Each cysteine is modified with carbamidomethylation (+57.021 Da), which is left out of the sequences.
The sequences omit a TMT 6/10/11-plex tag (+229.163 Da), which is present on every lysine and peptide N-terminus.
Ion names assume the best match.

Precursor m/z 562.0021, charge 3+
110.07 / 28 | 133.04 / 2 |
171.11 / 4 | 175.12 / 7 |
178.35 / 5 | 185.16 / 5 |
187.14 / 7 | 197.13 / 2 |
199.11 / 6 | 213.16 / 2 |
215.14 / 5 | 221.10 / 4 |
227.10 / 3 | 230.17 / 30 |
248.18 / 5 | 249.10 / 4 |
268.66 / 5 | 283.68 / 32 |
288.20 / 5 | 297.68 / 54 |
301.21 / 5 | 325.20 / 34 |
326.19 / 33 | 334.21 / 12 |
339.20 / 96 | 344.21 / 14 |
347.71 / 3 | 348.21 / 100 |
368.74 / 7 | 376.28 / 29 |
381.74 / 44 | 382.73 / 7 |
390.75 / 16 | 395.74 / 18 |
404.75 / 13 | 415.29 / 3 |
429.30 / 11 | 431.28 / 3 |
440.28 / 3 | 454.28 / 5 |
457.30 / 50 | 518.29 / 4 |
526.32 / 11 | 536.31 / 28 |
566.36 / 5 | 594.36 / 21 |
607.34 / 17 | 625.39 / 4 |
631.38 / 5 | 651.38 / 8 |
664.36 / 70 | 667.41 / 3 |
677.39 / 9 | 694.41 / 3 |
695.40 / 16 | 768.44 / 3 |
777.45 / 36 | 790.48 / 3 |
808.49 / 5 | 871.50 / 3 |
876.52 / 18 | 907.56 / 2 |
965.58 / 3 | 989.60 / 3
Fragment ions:
* 110.07 = immonium H
* 133.04 = immonium C(cam)
* 171.11 = int(LG)
* 185.16 = int(IV-28)
* 187.14 = int(TI-28)
* 197.13 = int(TI-18)
* 213.16 = int(IV)
* 215.14 = int(TI)
* 230.17 = cleaved tag
* 268.66 = y2^2
* 297.68 = b3^2
* 339.20 = b4-18^2
* 344.21 = b1
* 348.21 = b4^2
* 376.28 = y1
* 395.74 = b5-18^2
* 404.75 = b5^2
* 429.30 = a2
* 454.28 = b6^2
* 457.30 = b2
* 518.29 = y2-18
* 536.31 = y2
* 566.36 = a3
* 594.36 = b3
* 607.34 = y3
* 664.36 = y4
* 667.41 = a4
* 677.39 = b4-18
* 695.40 = b4
* 777.45 = y5
* 790.48 = b5-18
* 808.49 = b5
* 876.52 = y6
* 907.56 = b6
* 989.60 = y7
Best candidate: NLHTIVLGACK 99%
Modifications: only the fixed ones
Formula: C69[13C]8H132N18[15N]2O19S
Mass error: -3.7 ppm
Intensity explained: 72%
Bond coverage: 10 of 10
Neutral mass: 1682.984 Da
Residues whose order the peaks leave open: none

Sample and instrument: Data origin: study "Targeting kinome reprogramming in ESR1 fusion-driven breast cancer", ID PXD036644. Species listed for the study: Homo sapiens and Mus musculus. Cleavage enzyme: trypsin. Note that the data were acquired on LTQ Orbitrap with HCD fragmentation.